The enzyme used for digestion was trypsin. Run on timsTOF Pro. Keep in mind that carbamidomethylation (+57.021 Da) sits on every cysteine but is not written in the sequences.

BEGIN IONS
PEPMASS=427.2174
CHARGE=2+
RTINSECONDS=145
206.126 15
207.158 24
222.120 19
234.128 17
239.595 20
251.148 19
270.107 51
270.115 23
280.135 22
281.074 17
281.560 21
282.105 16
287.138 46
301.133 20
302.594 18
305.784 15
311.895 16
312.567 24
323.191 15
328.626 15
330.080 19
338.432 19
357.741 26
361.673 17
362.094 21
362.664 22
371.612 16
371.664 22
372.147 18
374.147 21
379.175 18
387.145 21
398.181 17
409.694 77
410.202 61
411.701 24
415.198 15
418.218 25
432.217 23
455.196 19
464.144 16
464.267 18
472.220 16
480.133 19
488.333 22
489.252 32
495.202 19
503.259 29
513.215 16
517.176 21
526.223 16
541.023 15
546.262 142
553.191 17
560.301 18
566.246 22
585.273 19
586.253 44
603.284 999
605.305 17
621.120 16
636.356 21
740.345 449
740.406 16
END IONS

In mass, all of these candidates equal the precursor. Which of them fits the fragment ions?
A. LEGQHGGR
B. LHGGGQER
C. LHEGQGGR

LHGGGQER, option B. Matched fragment ions of the b and y series: 1 for A, 5 for B and 3 for C.

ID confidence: 98%
Annotation:
251.148,b2
287.138,y2-NH3
361.673,y7-H2O^2
415.198,y3-NH3
418.218,p-H2O^2
432.217,y3
472.220,y4-NH3
546.262,y5
585.273,y6-H2O
586.253,y6-NH3
603.284,y6
740.345,y7